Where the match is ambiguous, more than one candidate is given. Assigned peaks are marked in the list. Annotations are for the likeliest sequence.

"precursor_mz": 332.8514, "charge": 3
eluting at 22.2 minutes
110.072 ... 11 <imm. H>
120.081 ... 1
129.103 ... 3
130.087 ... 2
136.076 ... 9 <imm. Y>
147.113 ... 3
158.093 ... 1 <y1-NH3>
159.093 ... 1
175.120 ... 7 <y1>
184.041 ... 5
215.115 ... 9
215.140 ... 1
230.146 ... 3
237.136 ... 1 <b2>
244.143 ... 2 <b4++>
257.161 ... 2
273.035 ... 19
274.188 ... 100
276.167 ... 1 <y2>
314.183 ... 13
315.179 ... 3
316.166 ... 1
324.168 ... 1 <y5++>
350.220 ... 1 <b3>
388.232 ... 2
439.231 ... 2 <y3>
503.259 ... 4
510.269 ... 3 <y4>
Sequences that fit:
1. HVLHAYTR 99%
Molecular formula: C45H69N15O11 | Error: +2.3 ppm | Cleavages seen: 6 of 7 | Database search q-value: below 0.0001

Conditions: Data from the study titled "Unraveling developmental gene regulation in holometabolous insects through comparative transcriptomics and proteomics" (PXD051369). The analysed material came from Bombyx mori. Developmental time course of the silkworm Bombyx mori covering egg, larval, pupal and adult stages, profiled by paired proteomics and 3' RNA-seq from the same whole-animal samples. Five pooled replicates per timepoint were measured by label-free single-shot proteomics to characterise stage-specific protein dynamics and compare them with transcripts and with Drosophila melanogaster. Recorded for this sample: material: whole animal; time: pupa, day 3 post-pupation; stage: pupa. Enzyme: trypsin. MS instrument: Orbitrap Exploris 480 | fragmentation: HCD.